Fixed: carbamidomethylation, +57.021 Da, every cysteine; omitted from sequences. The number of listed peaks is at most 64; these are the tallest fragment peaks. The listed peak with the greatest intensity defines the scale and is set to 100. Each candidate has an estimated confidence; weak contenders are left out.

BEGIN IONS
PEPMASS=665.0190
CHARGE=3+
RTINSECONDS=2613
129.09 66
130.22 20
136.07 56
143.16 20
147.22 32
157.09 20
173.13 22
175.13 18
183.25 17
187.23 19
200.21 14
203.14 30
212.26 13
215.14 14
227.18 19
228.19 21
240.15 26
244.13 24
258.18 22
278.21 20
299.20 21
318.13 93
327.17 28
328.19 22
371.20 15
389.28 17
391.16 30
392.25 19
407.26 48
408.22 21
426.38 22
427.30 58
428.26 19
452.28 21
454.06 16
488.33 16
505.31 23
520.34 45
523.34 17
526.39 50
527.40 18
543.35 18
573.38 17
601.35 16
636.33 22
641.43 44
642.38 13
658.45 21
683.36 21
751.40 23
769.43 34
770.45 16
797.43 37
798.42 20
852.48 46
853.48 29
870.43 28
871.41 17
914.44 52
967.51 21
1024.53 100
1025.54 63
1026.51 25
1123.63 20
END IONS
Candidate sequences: not identified

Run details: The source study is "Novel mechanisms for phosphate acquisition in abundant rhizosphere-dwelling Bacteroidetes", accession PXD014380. organism=Flavobacterium sp. 316. Protease: trypsin. Measured on Orbitrap Fusion ETD. Expect fragment mass errors of up to 0.5 m/z.